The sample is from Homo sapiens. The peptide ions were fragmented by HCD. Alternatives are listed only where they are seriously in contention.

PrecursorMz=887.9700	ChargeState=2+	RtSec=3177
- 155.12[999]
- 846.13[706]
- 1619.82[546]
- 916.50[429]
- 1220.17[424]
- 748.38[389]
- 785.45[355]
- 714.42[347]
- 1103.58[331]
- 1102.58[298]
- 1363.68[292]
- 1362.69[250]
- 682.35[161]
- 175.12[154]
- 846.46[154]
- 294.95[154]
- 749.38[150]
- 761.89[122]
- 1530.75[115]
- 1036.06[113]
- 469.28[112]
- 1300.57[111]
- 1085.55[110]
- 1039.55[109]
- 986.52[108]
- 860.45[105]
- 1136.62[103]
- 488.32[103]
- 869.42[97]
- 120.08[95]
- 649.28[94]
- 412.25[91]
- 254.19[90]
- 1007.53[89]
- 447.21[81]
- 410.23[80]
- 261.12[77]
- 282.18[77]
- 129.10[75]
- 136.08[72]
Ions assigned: Imm-Y 136.08 | y1 175.12 | internal-PYW 447.21 | y4 488.32 | internal-PYWMA 649.28 | y6 714.42 | y7 785.45 | y8 916.50 | y9-NH3 1085.55 | y9 1102.58 | y9 M+1 1103.58 | y11 1362.69 | y11 M+1 1363.68 | y14 1619.82
First choice: [+42.0106]-LVGTPYWMAPELISR
How sure: 90%
Not ruled out: n/a
Monoisotopic mass: 1773.9124 Da
Precursor error: +7.4 ppm
Matched intensity: 41%
Backbone bonds with an ion: 8 of 14
Neutral mass: 1773.925 Da
Residues whose order the peaks leave open: V2-T4, P5-Y6, P10-E11, L12-S14